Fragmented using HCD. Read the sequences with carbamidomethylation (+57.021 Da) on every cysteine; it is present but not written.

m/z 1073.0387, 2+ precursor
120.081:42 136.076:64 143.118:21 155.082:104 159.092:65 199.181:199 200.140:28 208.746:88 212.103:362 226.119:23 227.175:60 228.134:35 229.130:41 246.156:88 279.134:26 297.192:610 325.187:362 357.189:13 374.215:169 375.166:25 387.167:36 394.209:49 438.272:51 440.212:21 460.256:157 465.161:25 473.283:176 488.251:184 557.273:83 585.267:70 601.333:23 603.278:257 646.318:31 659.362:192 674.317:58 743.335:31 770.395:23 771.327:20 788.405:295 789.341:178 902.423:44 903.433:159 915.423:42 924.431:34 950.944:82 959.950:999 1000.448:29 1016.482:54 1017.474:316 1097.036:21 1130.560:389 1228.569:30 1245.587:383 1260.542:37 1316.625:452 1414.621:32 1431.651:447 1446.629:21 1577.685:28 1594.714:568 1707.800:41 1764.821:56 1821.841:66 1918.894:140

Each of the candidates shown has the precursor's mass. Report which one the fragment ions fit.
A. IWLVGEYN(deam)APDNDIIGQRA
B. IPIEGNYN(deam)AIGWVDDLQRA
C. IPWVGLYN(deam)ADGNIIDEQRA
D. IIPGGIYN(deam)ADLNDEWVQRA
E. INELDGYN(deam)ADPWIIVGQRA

Candidate D, IIPGGIYN(deam)ADLNDEWVQRA. Count the b and y ions that match: 3 for A, 5 for B, 5 for C, 19 for D and 4 for E.

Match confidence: 99%
Annotation: 136.076: immonium Y | 155.082: int PG | 159.092: immonium W | 199.181: a2 | 200.140: int LN-CO | 212.103: int PGG | 227.175: b2 | 228.134: int LN | 229.130: y2-NH3 | 246.156: y2 | 325.187: int IPGG | 357.189: y3-NH3 | 374.215: y3 | 438.272: b5 | 465.161: int YN(deam)AD | 473.283: y4 | 488.251: int PGGIY | 557.273: y9-NH3^2+ | 603.278: int PGGIYN(deam) | 659.362: y5 | 770.395: y6-H2O | 788.405: y6 | 789.341: y13-NH3^2+ | 902.423: y16-H2O^2+ | 903.433: y7 | 950.944: y17-H2O^2+ | 959.950: y17^2+ | 1000.448: y8-NH3 | 1017.474: y8 | 1130.560: y9 | 1228.569: y10-NH3 | 1245.587: y10 | 1316.625: y11 | 1414.621: y12-NH3 | 1431.651: y12 | 1577.685: y13-NH3 | 1594.714: y13 | 1707.800: y14 | 1764.821: y15 | 1821.841: y16 | 1918.894: y17